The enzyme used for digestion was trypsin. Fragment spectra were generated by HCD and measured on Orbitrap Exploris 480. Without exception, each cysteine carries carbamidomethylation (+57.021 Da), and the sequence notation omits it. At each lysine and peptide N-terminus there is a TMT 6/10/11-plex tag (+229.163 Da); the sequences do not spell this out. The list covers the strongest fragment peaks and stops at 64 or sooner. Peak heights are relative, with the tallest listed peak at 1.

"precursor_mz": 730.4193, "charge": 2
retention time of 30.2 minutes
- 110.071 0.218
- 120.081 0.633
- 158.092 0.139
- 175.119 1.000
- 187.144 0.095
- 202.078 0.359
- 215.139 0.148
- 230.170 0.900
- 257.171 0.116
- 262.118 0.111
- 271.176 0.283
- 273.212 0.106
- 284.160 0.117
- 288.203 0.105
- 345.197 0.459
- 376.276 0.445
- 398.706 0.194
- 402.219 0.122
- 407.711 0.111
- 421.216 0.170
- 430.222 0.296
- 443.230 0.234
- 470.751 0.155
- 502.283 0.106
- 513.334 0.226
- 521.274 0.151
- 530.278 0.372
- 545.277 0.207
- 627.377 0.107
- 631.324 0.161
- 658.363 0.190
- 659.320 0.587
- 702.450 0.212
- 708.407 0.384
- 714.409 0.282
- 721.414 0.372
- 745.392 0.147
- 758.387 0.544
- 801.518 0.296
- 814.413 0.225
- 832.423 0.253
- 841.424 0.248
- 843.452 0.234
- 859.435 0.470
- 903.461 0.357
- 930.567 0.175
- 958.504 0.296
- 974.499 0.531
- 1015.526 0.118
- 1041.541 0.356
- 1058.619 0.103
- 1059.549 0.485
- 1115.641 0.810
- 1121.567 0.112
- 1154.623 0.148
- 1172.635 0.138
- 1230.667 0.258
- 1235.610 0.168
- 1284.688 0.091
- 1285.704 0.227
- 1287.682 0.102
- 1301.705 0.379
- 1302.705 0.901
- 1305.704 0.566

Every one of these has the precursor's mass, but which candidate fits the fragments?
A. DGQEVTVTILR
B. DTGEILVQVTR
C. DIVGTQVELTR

Choice A (DGQEVTVTILR). Matched b and y ions: 16 for A, 5 for B and 4 for C.

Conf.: firm, 99%
Labelled peaks: y(1) (175.119), whole tag (230.170), y(10) (1115.641), b(4) (659.320), b(5) (758.387), b(8) (1059.549), b(6) (859.435), b(1) (345.197), b(3) (530.278), p-H2O++ (721.414), b(8)-H2O (1041.541), y(7) (801.518), b(7) (958.504), y(2)-NH3 (271.176), b(6)-H2O (841.424), y(6) (702.450), y(8) (930.567), a(4) (631.324), internal TI (215.139), b(9)-H2O (1154.623), y(1)-NH3 (158.092), b(9) (1172.635), b(2) (402.219), a(3) (502.283), y(2) (288.203), y(9) (1058.619), internal TI-CO (187.144)